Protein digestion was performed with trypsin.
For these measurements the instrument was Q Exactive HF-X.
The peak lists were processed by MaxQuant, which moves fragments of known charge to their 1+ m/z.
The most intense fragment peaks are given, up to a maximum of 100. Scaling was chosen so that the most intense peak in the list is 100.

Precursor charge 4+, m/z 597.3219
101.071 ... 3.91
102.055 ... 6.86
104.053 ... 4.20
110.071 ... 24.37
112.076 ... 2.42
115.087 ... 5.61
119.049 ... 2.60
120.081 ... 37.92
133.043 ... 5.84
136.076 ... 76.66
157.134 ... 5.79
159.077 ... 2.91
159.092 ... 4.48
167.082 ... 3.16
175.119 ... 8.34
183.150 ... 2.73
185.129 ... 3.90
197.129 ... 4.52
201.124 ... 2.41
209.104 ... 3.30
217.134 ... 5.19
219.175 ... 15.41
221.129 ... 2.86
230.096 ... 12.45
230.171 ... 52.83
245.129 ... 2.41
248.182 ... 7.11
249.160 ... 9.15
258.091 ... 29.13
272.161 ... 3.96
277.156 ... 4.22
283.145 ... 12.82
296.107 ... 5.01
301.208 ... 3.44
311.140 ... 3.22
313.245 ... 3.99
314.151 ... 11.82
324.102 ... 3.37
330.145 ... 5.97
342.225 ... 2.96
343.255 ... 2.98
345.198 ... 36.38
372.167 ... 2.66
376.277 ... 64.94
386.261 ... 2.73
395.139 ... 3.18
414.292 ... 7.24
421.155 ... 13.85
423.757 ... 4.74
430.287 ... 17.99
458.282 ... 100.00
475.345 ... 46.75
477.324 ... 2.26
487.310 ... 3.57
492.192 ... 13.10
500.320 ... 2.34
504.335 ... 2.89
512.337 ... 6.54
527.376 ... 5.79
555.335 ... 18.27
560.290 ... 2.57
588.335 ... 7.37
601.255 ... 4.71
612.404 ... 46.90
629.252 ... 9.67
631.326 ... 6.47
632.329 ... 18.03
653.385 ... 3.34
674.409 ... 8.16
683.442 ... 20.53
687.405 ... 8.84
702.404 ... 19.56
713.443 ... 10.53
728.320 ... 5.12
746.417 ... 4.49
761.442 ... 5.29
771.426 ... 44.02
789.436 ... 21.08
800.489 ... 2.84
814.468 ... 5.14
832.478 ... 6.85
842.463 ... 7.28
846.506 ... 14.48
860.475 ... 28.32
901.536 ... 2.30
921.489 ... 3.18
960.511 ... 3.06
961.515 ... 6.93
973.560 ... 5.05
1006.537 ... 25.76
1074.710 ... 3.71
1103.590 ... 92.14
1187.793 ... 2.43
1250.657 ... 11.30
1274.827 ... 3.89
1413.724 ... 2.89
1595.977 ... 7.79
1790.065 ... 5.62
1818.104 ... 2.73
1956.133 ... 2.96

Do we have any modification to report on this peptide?
Yes, the peptide has a TMT 6/10/11-plex tag on the N-terminus, carbamidomethylation on C11 and a TMT 6/10/11-plex tag on K16.

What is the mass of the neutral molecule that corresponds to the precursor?
Evaluating 4 × (m/z − 1.00728) gives 2385.258 Da.

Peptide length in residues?
Peptide length = 16 residues.

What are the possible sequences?
(tmt)-DIPFSAIYFPC(cam)YAHVK(tmt)
Confidence in the match: secure, 99%

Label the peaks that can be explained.
- 376.277: y1
- 475.345: y2
- 612.404: y3
- 683.442: y4
- 342.225: y4^2+
- 846.506: y5
- 423.757: y5^2+
- 1006.537: y6
- 1103.590: y7
- 1250.657: y8
- 1413.724: y9
- 345.198: b1
- 458.282: b2
- 555.335: b3
- 702.404: b4
- 789.436: b5
- 860.475: b6
- 973.560: b7
- 771.426: b5-H2O
- 842.463: b6-H2O
- 430.287: a2
- 674.409: a4
- 761.442: a5
- 832.478: a6
- 157.134: int AI-CO
- 159.077: int SA
- 185.129: int AI
- 209.104: int AH
- 217.134: int PF-CO
- 230.096: int PC(cam)-CO
- 245.129: int PF
- 249.160: int IY-CO
- 258.091: int PC(cam)
- 272.161: int SAI
- 277.156: int IY
- 283.145: int YF-CO
- 296.107: int C(cam)Y-CO
- 311.140: int YF
- 324.102: int C(cam)Y
- 372.167: int YAH
- 395.139: int C(cam)YA
- 421.155: int PC(cam)Y
- 492.192: int PC(cam)YA
- 629.252: int PC(cam)YAH
- 728.320: int PC(cam)YAHV
- 110.071: imm. H
- 120.081: imm. F
- 133.043: imm. C(cam)
- 136.076: imm. Y
- 230.171: intact tag